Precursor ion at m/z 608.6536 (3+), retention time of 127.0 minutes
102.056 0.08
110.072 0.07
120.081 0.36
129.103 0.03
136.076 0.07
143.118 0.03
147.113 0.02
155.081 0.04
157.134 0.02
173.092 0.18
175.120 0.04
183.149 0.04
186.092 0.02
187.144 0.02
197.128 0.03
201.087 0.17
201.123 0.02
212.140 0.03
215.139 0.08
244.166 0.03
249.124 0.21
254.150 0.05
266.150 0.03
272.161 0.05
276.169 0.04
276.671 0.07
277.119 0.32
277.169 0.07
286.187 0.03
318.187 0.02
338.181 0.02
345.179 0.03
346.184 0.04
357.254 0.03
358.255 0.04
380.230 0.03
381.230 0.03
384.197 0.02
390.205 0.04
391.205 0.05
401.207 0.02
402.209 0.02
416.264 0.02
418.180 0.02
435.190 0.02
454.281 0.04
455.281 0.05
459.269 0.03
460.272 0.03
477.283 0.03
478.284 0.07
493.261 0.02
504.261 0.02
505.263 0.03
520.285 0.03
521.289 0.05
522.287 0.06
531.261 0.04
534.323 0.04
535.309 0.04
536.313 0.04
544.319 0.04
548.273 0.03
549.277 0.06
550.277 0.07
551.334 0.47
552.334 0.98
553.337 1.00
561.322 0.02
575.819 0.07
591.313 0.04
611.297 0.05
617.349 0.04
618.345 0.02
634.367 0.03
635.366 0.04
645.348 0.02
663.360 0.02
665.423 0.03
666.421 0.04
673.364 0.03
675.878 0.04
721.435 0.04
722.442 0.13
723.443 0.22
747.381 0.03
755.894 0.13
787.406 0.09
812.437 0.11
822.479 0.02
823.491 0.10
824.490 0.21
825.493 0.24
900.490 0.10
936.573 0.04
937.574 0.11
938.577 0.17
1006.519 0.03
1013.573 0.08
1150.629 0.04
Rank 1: AELC(cam)SLHLLNEQLQR (probable)
Molecular formula: C77H130N24O25S
Monoisotopic mass: 1822.9360 Da
Mass error: +1.6 ppm
Bond coverage: 11 of 14
Protein's organism: Gallus gallus
Measured neutral mass: 1822.939 Da
Order taken from the database: A1-E2, S5-L6, L13-Q14
Peak labels: 102.056 immonium E, 110.072 immonium H, 173.092 a2, 175.120 y1, 201.087 b2, 416.264 y3, 504.261 y12^3, 544.319 y4, 575.819 y9^2, 673.364 y5, 675.878 y11^2, 747.381 y12-NH3^2, 755.894 y12^2, 787.406 y6, 812.437 y13^2, 900.490 y7, 1013.573 y8, 1150.629 y9

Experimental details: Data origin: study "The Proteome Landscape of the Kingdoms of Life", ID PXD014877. The sample: organism: Gallus gallus; fraction: high-pH fraction 7. The sample was digested using trypsin. Setup: Q Exactive, HCD.